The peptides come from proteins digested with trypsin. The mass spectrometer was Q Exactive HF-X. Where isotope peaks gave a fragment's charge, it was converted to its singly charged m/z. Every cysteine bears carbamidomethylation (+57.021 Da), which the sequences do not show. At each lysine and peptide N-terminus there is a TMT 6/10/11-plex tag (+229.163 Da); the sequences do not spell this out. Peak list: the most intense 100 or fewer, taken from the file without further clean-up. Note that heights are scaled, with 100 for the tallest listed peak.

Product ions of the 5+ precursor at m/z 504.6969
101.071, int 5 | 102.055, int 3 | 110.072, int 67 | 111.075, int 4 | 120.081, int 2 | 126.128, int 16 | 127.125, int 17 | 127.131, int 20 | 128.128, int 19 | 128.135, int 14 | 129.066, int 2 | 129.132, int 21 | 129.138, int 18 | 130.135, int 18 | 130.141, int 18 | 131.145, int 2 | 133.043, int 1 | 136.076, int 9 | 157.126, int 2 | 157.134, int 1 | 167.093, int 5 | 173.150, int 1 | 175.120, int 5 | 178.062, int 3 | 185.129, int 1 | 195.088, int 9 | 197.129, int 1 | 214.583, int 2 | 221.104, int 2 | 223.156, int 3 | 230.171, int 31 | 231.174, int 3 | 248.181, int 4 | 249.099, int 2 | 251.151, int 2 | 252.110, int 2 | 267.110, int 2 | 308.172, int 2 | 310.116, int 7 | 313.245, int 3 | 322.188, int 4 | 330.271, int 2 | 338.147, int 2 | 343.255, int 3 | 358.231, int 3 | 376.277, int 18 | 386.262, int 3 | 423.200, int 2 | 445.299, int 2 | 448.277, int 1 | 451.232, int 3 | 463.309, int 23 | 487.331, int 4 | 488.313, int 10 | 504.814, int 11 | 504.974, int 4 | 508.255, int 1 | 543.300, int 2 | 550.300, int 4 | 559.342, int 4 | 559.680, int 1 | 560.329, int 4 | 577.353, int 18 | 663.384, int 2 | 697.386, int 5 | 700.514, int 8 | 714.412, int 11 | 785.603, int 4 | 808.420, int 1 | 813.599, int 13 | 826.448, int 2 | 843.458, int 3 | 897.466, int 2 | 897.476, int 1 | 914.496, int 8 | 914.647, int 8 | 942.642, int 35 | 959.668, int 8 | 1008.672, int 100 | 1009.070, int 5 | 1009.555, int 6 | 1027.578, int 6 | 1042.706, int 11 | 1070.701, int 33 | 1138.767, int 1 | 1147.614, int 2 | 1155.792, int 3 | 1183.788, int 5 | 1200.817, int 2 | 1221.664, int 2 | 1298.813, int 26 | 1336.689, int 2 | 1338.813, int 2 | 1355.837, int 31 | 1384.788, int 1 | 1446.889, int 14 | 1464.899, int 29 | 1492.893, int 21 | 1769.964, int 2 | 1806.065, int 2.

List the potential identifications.
  LKLEQIDGHIAEHNSK (prob. 0.99)

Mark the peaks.
101.07: Imm-Q
102.06: Imm-E
110.07: Imm-H
111.08: Imm-H M+1
126.13: tag reporter
127.13: tag reporter
127.13: tag reporter
128.13: tag reporter
128.14: tag reporter
129.13: tag reporter
129.14: tag reporter
130.14: tag reporter
130.14: tag reporter
131.15: tag reporter
157.13: int. IA-CO
167.09: int. GH-CO
185.13: int. IA
195.09: int. GH
223.16: y2-H2O 2+
230.17: tag ion
231.17: tag ion M+1
249.10: int. EH-H2O
251.15: int. HI
252.11: int. HN
267.11: int. EH
308.17: int. GHI
310.12: int. DGH
322.19: int. HIA
338.15: int. AEH
343.26: b1
376.28: y1
423.20: int. IDGH
445.30: y2-H2O
451.23: int. HIAE
463.31: y2
559.34: y3-H2O
560.33: y3-NH3
577.35: y3
697.39: y4-NH3
700.51: b2
714.41: y4
785.60: a3
813.60: b3
843.46: y5
897.47: y6-NH3
914.50: y6
914.65: a4
942.64: b4
1027.58: y7
1042.71: a5
1070.70: b5
1147.61: y8-NH3
1155.79: a6
1183.79: b6
1221.66: y9
1298.81: b7
1336.69: y10
1338.81: b8-NH3
1355.84: b8
1464.90: a9
1492.89: b9
1806.07: b12

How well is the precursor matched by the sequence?
The expected m/z is 504.6968, making the error +0.2 ppm.